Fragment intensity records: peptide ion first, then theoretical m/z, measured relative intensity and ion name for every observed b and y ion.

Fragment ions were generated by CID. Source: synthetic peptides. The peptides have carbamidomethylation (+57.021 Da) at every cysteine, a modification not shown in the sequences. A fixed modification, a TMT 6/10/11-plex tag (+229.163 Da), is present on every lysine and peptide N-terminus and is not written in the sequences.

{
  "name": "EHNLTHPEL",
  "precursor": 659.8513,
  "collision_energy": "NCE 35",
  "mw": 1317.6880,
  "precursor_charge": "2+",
  "mz": [961.505, 960.490, 824.446, 823.431, 723.399, 709.388, 610.315, 596.304, 594.304, 529.783, 496.272, 495.256, 481.256, 480.749, 362.203, 359.213, 358.197, 261.145],
  "ab": [100, 8, 26, 2, 14, 2, 7, 5, 57, 5, 4, 7, 22, 1, 1, 10, 49, 1],
  "assignment": ["b6", "y8", "b5", "y7", "b4", "y6", "b3", "y5", "b8^2+", "b7^2+", "b2", "y4", "b6^2+", "y8^2+", "b4^2+", "b1", "y3", "y2"]
}

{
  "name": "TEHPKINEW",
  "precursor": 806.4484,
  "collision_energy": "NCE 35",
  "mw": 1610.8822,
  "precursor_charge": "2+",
  "mz": [1281.679, 1164.714, 1152.636, 1051.630, 1015.577, 918.525, 704.403, 694.372, 639.882, 597.319, 582.861, 576.822, 561.267, 526.319, 460.260, 459.766, 331.218],
  "ab": [7, 2, 26, 2, 100, 8, 67, 2, 32, 49, 27, 2, 2, 31, 42, 2, 9],
  "assignment": ["y8", "b6", "y7", "b5", "y6", "y5", "b8^2+", "b4", "b7^2+", "b3", "b6^2+", "y7^2+", "y4", "b5^2+", "b2", "y5^2+", "b1"]
}

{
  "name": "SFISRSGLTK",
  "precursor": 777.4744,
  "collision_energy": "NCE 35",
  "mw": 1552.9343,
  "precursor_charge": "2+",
  "mz": [1237.747, 1178.673, 1090.678, 1077.625, 977.594, 964.541, 907.520, 890.562, 820.488, 734.461, 664.387, 647.429, 619.377, 590.407, 577.355, 545.843, 539.316, 489.301, 477.323, 464.271, 445.785, 376.276, 317.202],
  "ab": [18, 29, 14, 25, 36, 11, 7, 14, 29, 100, 21, 32, 21, 25, 36, 7, 14, 11, 29, 39, 11, 54, 18],
  "assignment": ["y9", "b9", "y8", "b8", "y7", "b7", "b6", "y6", "b5", "y5", "b4", "y4", "y9^2+", "y3", "b3", "y8^2+", "b8^2+", "y7^2+", "y2", "b2", "y6^2+", "y1", "b1"]
}

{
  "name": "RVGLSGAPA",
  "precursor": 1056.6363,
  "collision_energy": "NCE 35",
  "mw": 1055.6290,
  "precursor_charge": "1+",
  "mz": [967.589, 870.536, 799.499, 742.477, 671.372, 655.445, 542.361, 485.340, 386.271],
  "ab": [80, 100, 50, 21, 5, 14, 10, 9, 34],
  "assignment": ["b8", "b7", "b6", "b5", "y8", "b4", "b3", "b2", "b1"]
}

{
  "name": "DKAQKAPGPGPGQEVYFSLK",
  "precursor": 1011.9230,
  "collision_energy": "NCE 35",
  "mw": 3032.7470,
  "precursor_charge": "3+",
  "mz": [1775.953, 1704.916, 1637.994, 1607.863, 1550.842, 1483.920, 1453.789, 1426.899, 1396.767, 1345.286, 1329.846, 1299.715, 1273.205, 1258.809, 1242.693, 1229.688, 1166.657, 1156.154, 1131.138, 1114.635, 1074.623, 1067.109, 1025.088, 985.592, 960.567, 901.551, 896.538, 888.480, 886.524, 868.027, 852.962, 819.501, 804.435, 790.990, 775.924, 773.492, 742.464, 727.398, 723.460, 713.953, 702.455, 698.887, 665.427, 650.361, 629.908, 576.392, 557.821, 493.300, 489.360, 451.279, 443.765, 376.276, 345.197],
  "ab": [5, 35, 3, 7, 16, 15, 8, 1, 24, 18, 80, 6, 8, 29, 9, 17, 7, 15, 4, 21, 31, 9, 17, 41, 31, 15, 7, 14, 49, 5, 100, 35, 8, 6, 47, 6, 36, 2, 26, 6, 8, 6, 56, 2, 34, 21, 3, 4, 8, 1, 2, 16, 5],
  "assignment": ["y15", "y14", "b10", "y13", "y12", "b8", "y11", "b7", "y10", "y19^2+", "b6", "y9", "b18^2+", "b5", "y8", "b17^2+", "y18^2+", "b16^2+", "y17^2+", "y7", "b15^2+", "y16^2+", "b14^2+", "y6", "b13^2+", "b4", "b12^2+", "y15^2+", "y5", "b11^2+", "y14^2+", "b10^2+", "y13^2+", "b9^2+", "y12^2+", "b3", "b8^2+", "y11^2+", "y4", "b7^2+", "b2", "y10^2+", "b6^2+", "y9^2+", "b5^2+", "y3", "y7^2+", "y6^2+", "y2", "b4^2+", "y5^2+", "y1", "b1"]
}

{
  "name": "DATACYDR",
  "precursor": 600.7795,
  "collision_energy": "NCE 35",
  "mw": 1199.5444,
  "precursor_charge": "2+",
  "mz": [1026.440, 911.413, 856.362, 785.325, 748.350, 684.277, 613.240, 588.319, 517.282, 453.209, 416.234, 345.197, 290.146, 175.119],
  "ab": [100, 13, 35, 9, 26, 6, 4, 19, 11, 3, 8, 26, 2, 14],
  "assignment": ["b7", "b6", "y7", "y6", "b5", "y5", "y4", "b4", "b3", "y3", "b2", "b1", "y2", "y1"]
}